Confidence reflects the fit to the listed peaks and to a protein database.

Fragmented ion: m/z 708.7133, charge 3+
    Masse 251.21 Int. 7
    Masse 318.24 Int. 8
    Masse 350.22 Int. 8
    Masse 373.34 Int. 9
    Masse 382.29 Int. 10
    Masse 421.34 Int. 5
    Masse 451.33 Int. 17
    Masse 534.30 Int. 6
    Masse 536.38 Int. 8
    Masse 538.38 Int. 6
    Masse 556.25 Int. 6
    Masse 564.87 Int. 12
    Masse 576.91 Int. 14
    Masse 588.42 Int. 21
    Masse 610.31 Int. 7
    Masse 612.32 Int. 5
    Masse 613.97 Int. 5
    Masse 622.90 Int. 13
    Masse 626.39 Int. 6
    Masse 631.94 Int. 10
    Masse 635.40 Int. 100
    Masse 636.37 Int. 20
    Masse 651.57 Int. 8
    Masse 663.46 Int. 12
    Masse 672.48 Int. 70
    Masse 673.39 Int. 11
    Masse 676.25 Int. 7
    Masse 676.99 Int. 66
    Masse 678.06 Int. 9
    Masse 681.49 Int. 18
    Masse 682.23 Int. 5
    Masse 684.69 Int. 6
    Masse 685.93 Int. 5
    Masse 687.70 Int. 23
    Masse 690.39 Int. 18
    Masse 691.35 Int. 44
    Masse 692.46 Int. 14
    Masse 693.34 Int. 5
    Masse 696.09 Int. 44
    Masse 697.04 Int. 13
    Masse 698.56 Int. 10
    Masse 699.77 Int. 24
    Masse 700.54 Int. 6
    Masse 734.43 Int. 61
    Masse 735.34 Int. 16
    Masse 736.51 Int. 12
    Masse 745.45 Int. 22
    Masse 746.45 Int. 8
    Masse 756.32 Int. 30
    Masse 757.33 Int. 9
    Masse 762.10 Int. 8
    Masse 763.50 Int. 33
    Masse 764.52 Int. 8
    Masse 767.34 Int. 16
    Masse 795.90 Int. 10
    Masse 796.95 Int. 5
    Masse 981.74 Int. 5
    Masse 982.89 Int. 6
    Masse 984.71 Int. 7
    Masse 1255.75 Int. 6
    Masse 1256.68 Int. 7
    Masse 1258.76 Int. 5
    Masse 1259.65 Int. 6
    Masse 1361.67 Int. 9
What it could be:
- (tmtpro)-GSSPTPPC(cam)SSVQPSK(tmtpro), confident
Mods: a TMTpro tag on the N-terminus, carbamidomethylation on C8 and a TMTpro tag on K15
Molecular formula: C78[13C]14H152N20[15N]4O30S
Calculated mass: 2123.1178 Da
Mass error: +0.1 ppm
Bond coverage: 8 of 14
Residues whose order the peaks leave open: G1-S3, P4-T5, P6-S9
Peak annotations:
* 451.33 = y1
* 538.38 = y2
* 635.40 = y3
* 318.24 = y3^2
* 763.50 = y4
* 382.29 = y4^2
* 696.09 = y10^2
* 536.38 = b3
* 734.43 = b5
* 588.42 = b9^2
* 631.94 = b10^2
* 1361.67 = b11
* 681.49 = b11^2
* 622.90 = b10-H2O^2
* 672.48 = b11-H2O^2
* 421.34 = a2
* 745.45 = b12^2 or y4-H2O
* 636.37 = y3 iso1
* 735.34 = b5 iso1
* 764.52 = y4 iso1

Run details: Species: Rattus norvegicus. For digestion, trypsin was used. MS instrument: Orbitrap Fusion Lumos | fragmentation: CID. The fragment scans are low resolution (about ±0.5 m/z).